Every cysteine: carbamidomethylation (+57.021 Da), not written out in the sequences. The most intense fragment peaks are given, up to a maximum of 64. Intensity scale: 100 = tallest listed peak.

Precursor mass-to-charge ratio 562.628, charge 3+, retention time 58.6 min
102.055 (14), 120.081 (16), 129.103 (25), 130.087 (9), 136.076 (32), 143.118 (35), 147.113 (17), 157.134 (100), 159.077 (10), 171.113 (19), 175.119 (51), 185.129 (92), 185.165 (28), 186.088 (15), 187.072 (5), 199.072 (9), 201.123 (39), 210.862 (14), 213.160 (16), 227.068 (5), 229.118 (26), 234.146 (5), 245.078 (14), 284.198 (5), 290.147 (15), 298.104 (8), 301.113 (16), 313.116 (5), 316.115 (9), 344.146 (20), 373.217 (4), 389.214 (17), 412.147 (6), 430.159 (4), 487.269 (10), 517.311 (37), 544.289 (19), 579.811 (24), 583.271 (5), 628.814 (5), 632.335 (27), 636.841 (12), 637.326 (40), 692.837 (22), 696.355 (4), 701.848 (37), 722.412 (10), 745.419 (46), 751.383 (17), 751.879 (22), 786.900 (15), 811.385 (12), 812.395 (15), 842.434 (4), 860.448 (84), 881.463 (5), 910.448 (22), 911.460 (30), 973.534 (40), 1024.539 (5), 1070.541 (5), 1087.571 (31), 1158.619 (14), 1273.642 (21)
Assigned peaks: [(175.119, "y1 +R"), (290.147, "y2 +D"), (389.214, "y3 +V"), (517.311, "y4 +K"), (632.335, "y5 +D"), (745.419, "y6 +L"), (373.217, "y6++"), (860.448, "y7 +D"), (973.534, "y8 +L"), (487.269, "y8++"), (1087.571, "y9 +N"), (544.289, "y9++"), (1158.619, "y10 +A"), (579.811, "y10++"), (1273.642, "y11 +D"), (637.326, "y11++"), (701.848, "y12++ +E"), (751.383, "y13++ +V"), (786.900, "y14++ +A"), (185.129, "b2 +LA"), (284.198, "b3 +V"), (842.434, "y7-H2O"), (1070.541, "y9-NH3"), (628.814, "y11-NH3++"), (692.837, "y12-H2O++"), (157.134, "a2"), (143.118, "internal AV-CO"), (159.077, "internal DA-CO"), (171.113, "internal AV"), (186.088, "internal AN"), (187.072, "internal DA"), (201.123, "internal VE-CO"), (227.068, "internal ED-H2O"), (229.118, "internal VE"), (245.078, "internal ED"), (298.104, "internal EDA-H2O"), (301.113, "internal DAN"), (316.115, "internal EDA"), (344.146, "internal VED"), (430.159, "internal EDAN"), (102.055, "imm E"), (751.879, "y13++ isotope")]
Match: LAVEDANLDLDKVDR
Assignment confidence: 0.99
Alternatives: nothing close
Calculated monoisotopic mass: 1684.8632 Da; Bonds covered: 14 of 14; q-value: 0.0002; Protein match: 3-oxoacyl-[acyl-carrier-protein] synthase 2 (fabF, Q18B43); Protein positions: 83-97; Taxon: Clostridioides difficile; Residues the ladder does not order: none

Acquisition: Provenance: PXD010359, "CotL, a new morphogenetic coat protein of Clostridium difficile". Source organism: Clostridioides difficile 630. Sample details: strain: 630; material: spores; extract: total spore proteins, urea 8 M. Enzymatic digestion was performed using trypsin. Which instrument and fragmentation? Q Exactive HF and HCD.